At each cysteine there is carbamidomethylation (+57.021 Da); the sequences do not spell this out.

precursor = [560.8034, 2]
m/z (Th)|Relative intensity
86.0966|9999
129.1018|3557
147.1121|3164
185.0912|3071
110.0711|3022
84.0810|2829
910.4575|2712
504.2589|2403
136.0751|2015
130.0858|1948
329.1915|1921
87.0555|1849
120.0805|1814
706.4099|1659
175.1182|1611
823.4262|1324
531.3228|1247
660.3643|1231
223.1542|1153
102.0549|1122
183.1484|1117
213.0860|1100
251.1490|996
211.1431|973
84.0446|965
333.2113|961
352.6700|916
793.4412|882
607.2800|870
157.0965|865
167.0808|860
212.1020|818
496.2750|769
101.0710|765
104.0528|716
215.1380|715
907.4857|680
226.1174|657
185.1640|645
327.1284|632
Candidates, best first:
1. IPSYKDLER (prob. 0.99)
Precursor error: -0.2 ppm | Source protein: Transporter (SLC6A19, A0A671U5K5) | Position in protein: 619-627 | Organism: Sparus aurata | Observed mass: 1119.592 Da | Stretches of unproven order: K5-E8
Identified fragments: 84.0446 immonium E-H2O | 84.0810 immonium K-NH3 | 86.0966 immonium L/I | 102.0549 immonium E | 136.0751 immonium Y | 175.1182 y(1) | 183.1484 a(2) | 211.1431 b(2) | 504.2589 y(8)^2 | 660.3643 y(5) | 823.4262 y(6) | 910.4575 y(7)
Probable second peptide in the scan: DPNSPLYSVK, charge 2, m/z 560.29; its peaks: 147.1121 y(1) | 213.0860 b(2) | 327.1284 b(3) | 333.2113 y(3) | 496.2750 y(4) | 706.4099 y(6) | 793.4412 y(7) | 907.4857 y(8)

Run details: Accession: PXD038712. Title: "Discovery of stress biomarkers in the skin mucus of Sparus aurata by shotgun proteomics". Sampled organism(s): Sparus aurata. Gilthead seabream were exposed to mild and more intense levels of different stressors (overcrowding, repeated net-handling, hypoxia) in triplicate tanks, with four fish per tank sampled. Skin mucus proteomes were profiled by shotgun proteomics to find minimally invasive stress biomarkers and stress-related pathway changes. The sample: material: skin mucus; treatment: hypoxia. Proteins were cut into peptides with trypsin. Instrument for these spectra: Q Exactive.